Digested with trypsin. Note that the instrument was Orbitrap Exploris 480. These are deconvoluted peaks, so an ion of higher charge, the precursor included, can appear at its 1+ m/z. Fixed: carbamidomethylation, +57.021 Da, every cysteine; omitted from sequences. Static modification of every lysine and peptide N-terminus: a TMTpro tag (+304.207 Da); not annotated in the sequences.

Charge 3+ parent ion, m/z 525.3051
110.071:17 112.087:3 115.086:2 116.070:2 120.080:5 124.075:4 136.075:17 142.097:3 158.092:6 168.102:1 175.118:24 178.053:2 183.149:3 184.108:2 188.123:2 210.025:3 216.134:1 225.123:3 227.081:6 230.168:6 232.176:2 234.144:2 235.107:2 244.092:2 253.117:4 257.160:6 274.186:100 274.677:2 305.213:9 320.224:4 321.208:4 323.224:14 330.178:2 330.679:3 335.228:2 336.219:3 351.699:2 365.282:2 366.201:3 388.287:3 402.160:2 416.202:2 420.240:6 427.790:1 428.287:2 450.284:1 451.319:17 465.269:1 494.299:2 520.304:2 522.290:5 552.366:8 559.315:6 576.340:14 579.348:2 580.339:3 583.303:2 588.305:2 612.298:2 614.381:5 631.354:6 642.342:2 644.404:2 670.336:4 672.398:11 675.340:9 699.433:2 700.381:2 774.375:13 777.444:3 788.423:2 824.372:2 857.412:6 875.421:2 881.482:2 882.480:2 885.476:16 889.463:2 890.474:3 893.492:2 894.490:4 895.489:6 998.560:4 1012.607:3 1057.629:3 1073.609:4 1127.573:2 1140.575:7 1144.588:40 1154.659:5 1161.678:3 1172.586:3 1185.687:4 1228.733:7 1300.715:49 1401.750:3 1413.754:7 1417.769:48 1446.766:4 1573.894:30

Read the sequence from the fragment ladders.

Precursor m/z 525.3051 at 3+ works out to 1572.893 Da neutral mass.

The y series is read from the C-terminus and starts from water plus a proton (19.018):
y1 175.118: +156.100 = R
y2 274.186: +99.068 = V
y? 588.305: +314.119 = a gap that fits Q + W (order open)
y? 675.340: +87.035 = S
y? 788.423: +113.083 = L/I
y? 885.476: +97.053 = P
y? 998.560: +113.084 = L/I
y? 1154.659: +156.099 = R
Taking the last y ion from MH+ leaves 419.24 = D with the terminal +304.21

Here is the b series, read from the N-terminus and starting from a proton (1.007):
b1 420.240: +419.233 = D with the terminal +304.21
b2 576.340: +156.100 = R
b? 1057.629: +481.289 = a gap, left open
b? 1185.687: +128.058 = Q
b? 1300.715: +115.028 = D
The gap from the last b ion to the whole peptide (MH+, less water) is 255.18, which corresponds to a gap that fits R + V (order open)

Across the two ladders, b 1057.629 to the complement of y 588.305: 71.03 = A

Result: DRLPISAQDVR, 1572.891 Da (calculated). Caveat: nothing in these steps tells L from I.

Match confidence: 99%
Fragment annotation:
| m/z | ion |
|---|---|
| 175.118 | y1 |
| 274.186 | y2 |
| 588.305 | y5 |
| 675.340 | y6 |
| 788.423 | y7 |
| 885.476 | y8 |
| 998.560 | y9 |
| 1154.659 | y10 |
| 420.240 | b1 |
| 576.340 | b2 |
| 450.284 | b5(2+) |
| 1057.629 | b7 |
| 1185.687 | b8 |
| 1300.715 | b9 |
| 158.092 | y1-NH3 |
| 257.160 | y2-NH3 |
| 559.315 | b2-NH3 |
| 672.398 | b3-NH3 |
| 642.342 | b9-NH3(2+) |
| 1573.894 | prec |
| 402.160 | internal-SAQD |
| 612.298 | internal-PISAQD |
| 112.087 | imm R-NH3 |
| 305.213 | intact tag |